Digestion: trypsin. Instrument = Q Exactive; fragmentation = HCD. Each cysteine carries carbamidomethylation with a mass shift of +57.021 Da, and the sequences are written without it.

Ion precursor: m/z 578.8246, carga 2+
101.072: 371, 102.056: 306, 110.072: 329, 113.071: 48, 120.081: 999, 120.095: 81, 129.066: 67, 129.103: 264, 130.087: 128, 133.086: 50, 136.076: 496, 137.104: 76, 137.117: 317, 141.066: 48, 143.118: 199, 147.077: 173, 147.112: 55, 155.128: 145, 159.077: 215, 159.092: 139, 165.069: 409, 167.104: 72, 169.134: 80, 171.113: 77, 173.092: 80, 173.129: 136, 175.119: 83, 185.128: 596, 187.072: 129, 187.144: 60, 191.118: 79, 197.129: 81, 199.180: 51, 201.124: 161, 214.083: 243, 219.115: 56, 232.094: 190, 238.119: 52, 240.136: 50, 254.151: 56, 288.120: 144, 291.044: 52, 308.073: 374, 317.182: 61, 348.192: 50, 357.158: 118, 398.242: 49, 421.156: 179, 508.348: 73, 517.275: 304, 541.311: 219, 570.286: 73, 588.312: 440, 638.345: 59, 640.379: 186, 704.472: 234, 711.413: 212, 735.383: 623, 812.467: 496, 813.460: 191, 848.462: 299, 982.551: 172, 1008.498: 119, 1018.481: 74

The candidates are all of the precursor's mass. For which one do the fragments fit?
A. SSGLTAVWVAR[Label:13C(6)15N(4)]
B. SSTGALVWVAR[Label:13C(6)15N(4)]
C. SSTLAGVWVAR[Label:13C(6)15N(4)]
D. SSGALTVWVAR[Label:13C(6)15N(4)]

Chosen: A (SSGLTAVWVAR[Label:13C(6)15N(4)]). Compare the matched b and y ions: 6 for A, 3 for B, 3 for C and 4 for D.

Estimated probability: 99%
Interpreted peaks: 147.077 (a2) | 159.092 (immonium W) | 185.128 (y1) | 214.083 (b3-H2O) | 232.094 (b3) | 541.311 (y4) | 640.379 (y5) | 711.413 (y6) | 812.467 (y7)